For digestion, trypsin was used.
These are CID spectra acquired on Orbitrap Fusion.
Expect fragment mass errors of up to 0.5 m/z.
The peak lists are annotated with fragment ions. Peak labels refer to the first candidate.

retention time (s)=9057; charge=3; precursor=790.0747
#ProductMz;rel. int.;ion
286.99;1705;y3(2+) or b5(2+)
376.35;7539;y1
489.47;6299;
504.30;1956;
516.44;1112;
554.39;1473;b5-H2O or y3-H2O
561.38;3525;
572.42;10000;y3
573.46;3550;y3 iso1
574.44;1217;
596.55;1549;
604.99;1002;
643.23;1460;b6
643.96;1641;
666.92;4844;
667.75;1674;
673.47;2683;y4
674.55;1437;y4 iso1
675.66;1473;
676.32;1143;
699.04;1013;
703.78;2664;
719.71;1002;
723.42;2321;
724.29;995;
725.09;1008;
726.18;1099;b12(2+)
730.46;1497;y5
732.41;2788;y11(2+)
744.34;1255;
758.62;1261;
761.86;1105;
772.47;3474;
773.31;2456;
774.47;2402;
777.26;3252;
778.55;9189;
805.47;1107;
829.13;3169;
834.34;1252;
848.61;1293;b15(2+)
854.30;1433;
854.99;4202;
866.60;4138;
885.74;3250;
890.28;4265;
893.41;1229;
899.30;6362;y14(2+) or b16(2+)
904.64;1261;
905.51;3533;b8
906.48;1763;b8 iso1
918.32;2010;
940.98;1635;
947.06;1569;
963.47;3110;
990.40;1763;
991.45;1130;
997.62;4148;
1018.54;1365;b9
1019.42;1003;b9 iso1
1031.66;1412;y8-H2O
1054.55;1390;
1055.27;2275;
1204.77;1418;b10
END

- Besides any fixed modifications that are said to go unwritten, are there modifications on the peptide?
  Yes. Modification entry: a TMT 6/10/11-plex tag on K19.

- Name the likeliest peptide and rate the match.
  {"NQESIAYVLWDMSTGTPVK(+229.16)": "confident, 99%"}

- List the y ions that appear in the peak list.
  y1, y3, y4, y5 and y11.